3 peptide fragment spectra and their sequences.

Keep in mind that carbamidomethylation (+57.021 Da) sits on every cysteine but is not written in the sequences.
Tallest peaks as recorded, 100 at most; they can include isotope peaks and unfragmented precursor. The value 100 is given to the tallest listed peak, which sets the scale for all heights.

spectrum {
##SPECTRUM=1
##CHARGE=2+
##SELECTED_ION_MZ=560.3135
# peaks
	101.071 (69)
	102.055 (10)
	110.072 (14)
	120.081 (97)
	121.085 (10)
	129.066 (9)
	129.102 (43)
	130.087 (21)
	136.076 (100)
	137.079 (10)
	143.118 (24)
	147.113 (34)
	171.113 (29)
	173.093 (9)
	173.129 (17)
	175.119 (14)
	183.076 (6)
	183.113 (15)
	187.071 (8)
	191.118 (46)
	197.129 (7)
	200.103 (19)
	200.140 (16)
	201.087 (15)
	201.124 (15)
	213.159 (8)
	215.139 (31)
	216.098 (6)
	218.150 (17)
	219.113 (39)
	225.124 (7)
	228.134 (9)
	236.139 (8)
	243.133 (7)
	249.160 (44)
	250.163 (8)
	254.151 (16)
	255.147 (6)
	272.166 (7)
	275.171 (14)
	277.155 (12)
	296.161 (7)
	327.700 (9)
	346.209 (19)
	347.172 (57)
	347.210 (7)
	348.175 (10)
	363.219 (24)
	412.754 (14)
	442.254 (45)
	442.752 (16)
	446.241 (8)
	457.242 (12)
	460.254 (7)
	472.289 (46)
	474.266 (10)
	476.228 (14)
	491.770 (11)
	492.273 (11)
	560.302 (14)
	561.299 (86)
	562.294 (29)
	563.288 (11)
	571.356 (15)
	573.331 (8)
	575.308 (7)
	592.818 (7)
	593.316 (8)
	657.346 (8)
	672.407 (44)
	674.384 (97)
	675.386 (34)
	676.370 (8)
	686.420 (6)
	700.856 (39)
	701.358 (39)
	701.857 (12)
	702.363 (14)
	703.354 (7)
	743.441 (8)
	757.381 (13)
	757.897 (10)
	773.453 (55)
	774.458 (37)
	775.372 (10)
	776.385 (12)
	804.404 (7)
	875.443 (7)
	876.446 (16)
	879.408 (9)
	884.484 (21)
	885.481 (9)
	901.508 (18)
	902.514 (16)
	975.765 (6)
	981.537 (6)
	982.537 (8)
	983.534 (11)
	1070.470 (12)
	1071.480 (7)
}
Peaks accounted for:
674.384 y7
120.081 imm(F)
101.071 imm(Q)
347.172 b3
773.453 y8
191.118 a2
442.254 y9-H2O(2+)
129.102 y1-H2O
219.113 b2
774.458 y8 13C
675.386 y7 13C
147.113 y1
884.484 y9-NH3
130.087 y1-NH3
200.103 int. AGA
346.209 y4
901.508 y9
218.150 y2
902.514 y9 13C
200.140 y2-H2O
442.752 y9-H2O(2+) 13C
201.124 y2-NH3
275.171 y3
457.242 y5-NH3
474.266 y5
121.085 imm(F) 13C
348.175 b3 13C
885.481 y9-NH3 13C
446.241 b4
347.210 y4 13C
Possible identities:
1) FAQVLSQAGAK - secure, 99%

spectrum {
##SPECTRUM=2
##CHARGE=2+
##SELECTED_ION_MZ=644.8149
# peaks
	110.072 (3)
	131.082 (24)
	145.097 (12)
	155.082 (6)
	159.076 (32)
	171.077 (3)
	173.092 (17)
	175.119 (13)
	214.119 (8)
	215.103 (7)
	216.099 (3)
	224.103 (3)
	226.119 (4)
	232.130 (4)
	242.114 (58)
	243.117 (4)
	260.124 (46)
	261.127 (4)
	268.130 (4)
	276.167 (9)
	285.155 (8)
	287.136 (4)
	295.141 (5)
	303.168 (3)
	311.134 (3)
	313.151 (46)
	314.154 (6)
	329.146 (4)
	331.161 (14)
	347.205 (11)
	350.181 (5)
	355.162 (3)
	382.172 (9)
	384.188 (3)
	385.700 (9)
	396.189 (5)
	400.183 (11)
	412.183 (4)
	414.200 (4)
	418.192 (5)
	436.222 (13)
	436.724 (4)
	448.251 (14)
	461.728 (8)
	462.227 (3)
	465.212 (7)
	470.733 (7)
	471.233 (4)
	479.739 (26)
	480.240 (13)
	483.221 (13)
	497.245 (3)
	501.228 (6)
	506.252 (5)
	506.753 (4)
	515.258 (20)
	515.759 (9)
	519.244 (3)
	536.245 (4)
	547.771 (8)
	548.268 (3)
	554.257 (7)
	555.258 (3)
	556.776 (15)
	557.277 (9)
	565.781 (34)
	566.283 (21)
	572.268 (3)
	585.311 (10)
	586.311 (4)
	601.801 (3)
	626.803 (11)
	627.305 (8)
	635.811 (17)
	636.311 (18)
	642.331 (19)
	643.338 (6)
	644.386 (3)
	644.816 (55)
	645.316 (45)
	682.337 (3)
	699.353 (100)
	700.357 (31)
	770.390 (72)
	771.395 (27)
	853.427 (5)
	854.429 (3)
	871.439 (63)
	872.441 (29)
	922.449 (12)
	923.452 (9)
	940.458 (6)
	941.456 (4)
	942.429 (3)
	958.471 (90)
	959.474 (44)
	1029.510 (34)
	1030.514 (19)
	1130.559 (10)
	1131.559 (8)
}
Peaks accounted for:
699.353 y7
958.471 y10
770.390 y8
871.439 y9
242.114 b3-H2O
644.816 precursor(2+)
260.124 b3
313.151 b4-H2O
645.316 precursor(2+) 13C
959.474 y10 13C
565.781 y12(2+)
1029.510 y11
159.076 b2
700.357 y7 13C
872.441 y9 13C
771.395 y8 13C
479.739 y10(2+)
131.082 a2
566.283 y12(2+) 13C
515.258 y11(2+)
642.331 y6
1030.514 y11 13C
636.311 precursor-H2O(2+) 13C
635.811 precursor-H2O(2+)
173.092 int. AT
556.776 y12-H2O(2+)
448.251 y4
331.161 b4
436.222 y9(2+)
480.240 y10(2+) 13C
175.119 y1
145.097 int. AT-CO
347.205 y3
400.183 b5-H2O
585.311 y5
1130.559 y12
515.759 y11(2+) 13C
557.277 y12-H2O(2+) 13C
276.167 y2
385.700 y8(2+)
1131.559 y12 13C
470.733 y10-H2O(2+)
314.154 b4-H2O 13C
940.458 y10-H2O
501.228 b6-H2O
643.338 y6 13C
155.082 int. AT-H2O
418.192 b5
506.252 y11-H2O(2+)
853.427 y9-H2O
350.181 y7(2+)
243.117 b3-H2O 13C
471.233 y10-H2O(2+) 13C
941.456 y10-H2O 13C
436.724 y9(2+) 13C
586.311 y5 13C
232.130 a3
506.753 y11-H2O(2+) 13C
287.136 int. TAGG
261.127 b3 13C
572.268 b7-H2O
854.429 y9-H2O 13C
942.429 b11
303.168 a4
110.072 imm(H)
519.244 b6
Possible identities:
1) SATASTAGGHTATR - secure, 99%

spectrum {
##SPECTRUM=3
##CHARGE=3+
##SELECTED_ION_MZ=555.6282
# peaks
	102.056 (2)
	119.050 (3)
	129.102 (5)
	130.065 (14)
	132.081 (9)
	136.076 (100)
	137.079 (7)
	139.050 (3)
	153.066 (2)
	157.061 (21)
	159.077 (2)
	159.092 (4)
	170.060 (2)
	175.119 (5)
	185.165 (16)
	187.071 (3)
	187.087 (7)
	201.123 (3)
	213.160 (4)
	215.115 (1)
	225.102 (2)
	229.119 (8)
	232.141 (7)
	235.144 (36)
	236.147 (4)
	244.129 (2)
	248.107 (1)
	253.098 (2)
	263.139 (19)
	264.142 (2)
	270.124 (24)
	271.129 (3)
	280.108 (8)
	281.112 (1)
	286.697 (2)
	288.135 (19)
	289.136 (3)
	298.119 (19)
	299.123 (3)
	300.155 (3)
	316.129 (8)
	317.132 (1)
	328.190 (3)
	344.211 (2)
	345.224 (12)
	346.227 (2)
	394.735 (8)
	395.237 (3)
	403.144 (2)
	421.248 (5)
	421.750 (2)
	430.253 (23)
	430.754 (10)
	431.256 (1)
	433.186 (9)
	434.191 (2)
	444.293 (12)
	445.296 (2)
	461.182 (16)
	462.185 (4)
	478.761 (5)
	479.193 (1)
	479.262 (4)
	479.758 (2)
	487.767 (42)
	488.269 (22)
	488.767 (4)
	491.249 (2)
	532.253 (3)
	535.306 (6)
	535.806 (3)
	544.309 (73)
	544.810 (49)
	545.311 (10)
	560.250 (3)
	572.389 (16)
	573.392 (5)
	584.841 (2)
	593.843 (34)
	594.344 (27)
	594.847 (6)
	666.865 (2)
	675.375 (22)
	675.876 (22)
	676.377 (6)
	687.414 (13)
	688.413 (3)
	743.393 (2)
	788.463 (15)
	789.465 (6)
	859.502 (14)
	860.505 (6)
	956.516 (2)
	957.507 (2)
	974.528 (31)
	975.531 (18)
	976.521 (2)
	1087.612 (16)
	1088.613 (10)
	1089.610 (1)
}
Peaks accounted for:
136.076 imm(Y)
544.309 y10(2+)
544.810 y10(2+) 13C
487.767 y9(2+)
235.144 int. YV-CO
593.843 y11(2+)
974.528 y9
594.344 y11(2+) 13C
430.253 y8(2+)
488.269 y9(2+) 13C
675.876 y12(2+) 13C
675.375 y12(2+)
298.119 b2-H2O
288.135 a2
263.139 int. YV
975.531 y9 13C
572.389 y5
1087.612 y10
185.165 int. VI-CO
461.182 b3-H2O
788.463 y7
859.502 y8
687.414 y6
444.293 y4
345.224 y3
430.754 y8(2+) 13C
1088.613 y10 13C
545.311 y10(2+) 13C2
316.129 b2
229.119 int. ID
394.735 y7(2+)
232.141 y2
137.079 imm(Y) 13C
789.465 y7 13C
594.847 y11(2+) 13C2
535.306 y10-H2O(2+)
860.505 y8 13C
676.377 y12(2+) 13C2
573.392 y5 13C
175.119 y1
421.248 y8-H2O(2+)
478.761 y9-H2O(2+)
236.147 int. YV-CO 13C
159.092 imm(W)
213.160 int. VI
462.185 b3-H2O 13C
488.767 y9(2+) 13C2
479.262 y9-H2O(2+) 13C
688.413 y6 13C
535.806 y10-H2O(2+) 13C
299.123 b2-H2O 13C
289.136 a2 13C
395.237 y7(2+) 13C
201.123 int. ID-CO
187.071 int. DA
560.250 b4-H2O
300.155 int. IDA
957.507 y9-NH3
264.142 int. YV 13C
344.211 y6(2+)
159.077 int. DA-CO
421.750 y8-H2O(2+) 13C
956.516 y9-H2O
445.296 y4 13C
491.249 int. YVID
346.227 y3 13C
244.129 int. DK
102.056 a1
666.865 y12-NH3(2+)
286.697 y5(2+)
403.144 int. DATD
584.841 y11-H2O(2+)
1089.610 y10 13C2
431.256 y8(2+) 13C2
317.132 b2 13C
479.193 b3
215.115 y2-NH3
Possible identities:
1) EWYVIDATDKVLGR - secure, 99%

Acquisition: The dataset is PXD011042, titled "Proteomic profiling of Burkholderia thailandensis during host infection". Species in the dataset: Homo sapiens and Burkholderia thailandensis. The study applies BONCAT labelling (azidonorleucine incorporated through an engineered methionyl-tRNA synthetase, then biotin click chemistry and streptavidin enrichment) to Burkholderia thailandensis. It profiles the bacterial proteome during infection of A549 human lung epithelial cells and compares it with bacterial monoculture in LB. Input lysates and enriched eluates were analysed, with three biological replicates per condition for the quantitative comparison. Conditions of this sample: extract: total lysate (input); fraction: gel band 9. Peptides were generated by digestion with trypsin. The instrument in this experiment was Q Exactive.